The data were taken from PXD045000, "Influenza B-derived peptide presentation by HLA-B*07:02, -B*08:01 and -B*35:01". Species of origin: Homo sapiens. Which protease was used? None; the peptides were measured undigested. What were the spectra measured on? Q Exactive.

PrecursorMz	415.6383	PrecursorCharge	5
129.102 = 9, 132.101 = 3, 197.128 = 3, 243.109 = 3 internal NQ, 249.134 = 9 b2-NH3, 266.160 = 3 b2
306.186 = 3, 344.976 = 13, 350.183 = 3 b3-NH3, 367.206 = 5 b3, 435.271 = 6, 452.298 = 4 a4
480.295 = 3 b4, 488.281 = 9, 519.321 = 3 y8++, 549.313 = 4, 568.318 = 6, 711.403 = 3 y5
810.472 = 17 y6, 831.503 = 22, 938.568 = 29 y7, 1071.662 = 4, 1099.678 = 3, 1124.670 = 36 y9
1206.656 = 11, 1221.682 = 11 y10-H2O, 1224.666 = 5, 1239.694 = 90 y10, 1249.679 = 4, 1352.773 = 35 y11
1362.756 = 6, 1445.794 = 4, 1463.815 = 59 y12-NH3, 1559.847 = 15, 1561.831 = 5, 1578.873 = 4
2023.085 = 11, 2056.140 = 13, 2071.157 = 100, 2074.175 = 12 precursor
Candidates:
- KHTLNQIDSVKVWPRRP	0.99
Elemental formula: C93H152N30O24
Monoisotopic mass: 2073.1596 Da
Error: -2.1 ppm
Share of listed intensity explained: 55%
Bond coverage: 10 of 16
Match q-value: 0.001
Protein match: Alpha-2-HS-glycoprotein (AHSG, P12763)
Species: Bos taurus
Measured neutral mass: 2073.155 Da
Residues the ladder does not order: K1-H2, N5-Q6, W13-P17